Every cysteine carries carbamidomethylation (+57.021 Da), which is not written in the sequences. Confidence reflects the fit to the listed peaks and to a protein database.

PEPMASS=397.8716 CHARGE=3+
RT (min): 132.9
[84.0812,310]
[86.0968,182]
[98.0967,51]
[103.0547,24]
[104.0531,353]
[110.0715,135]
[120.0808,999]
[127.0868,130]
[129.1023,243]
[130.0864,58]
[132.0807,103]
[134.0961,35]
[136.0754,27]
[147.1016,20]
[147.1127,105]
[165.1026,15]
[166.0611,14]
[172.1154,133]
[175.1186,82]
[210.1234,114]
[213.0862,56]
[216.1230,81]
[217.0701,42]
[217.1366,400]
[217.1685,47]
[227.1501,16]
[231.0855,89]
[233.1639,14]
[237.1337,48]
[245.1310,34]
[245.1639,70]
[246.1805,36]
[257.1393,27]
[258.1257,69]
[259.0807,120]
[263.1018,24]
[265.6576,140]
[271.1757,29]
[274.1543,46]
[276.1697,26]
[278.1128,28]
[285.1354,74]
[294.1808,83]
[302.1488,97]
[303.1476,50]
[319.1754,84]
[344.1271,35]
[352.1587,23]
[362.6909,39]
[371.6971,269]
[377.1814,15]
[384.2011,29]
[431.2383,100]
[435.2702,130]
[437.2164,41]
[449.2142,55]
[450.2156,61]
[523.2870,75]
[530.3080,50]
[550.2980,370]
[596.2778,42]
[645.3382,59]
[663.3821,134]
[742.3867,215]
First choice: (+43.01)-FKMPDVHFK
Match probability: 0.99
Theoretical neutral mass: 1190.5907 Da; Intensity explained: 59%; Bonds covered: 7 of 8; Organism: Homo sapiens; Neutral mass: 1190.593 Da; Order not fixed by the main ion series: F1-K2
Peak labels:
* 147.1127 = y1
* 294.1808 = y2
* 431.2383 = y3
* 216.1230 = y3^2
* 530.3080 = y4
* 265.6576 = y4^2
* 645.3382 = y5
* 742.3867 = y6
* 371.6971 = y6^2
* 437.2164 = y7^2
* 319.1754 = b2
* 450.2156 = b3
* 129.1023 = y1-H2O
* 130.0864 = y1-NH3
* 276.1697 = y2-H2O
* 362.6909 = y6-H2O^2
* 302.1488 = b2-NH3
* 213.0862 = int(PD)
* 237.1337 = int(VH)
* 257.1393 = int(HF-CO)
* 285.1354 = int(HF)
* 344.1271 = int(MPD)
* 352.1587 = int(DVH)
* 384.2011 = int(VHF)
* 449.2142 = int(PDVH)
* 596.2778 = int(PDVHF)
* 84.0812 = Imm-K-NH3
* 104.0531 = Imm-M
* 110.0715 = Imm-H
* 120.0808 = Imm-F

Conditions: This sample is of Homo sapiens origin. Digestion was done with trypsin. The method of fragmentation was HCD.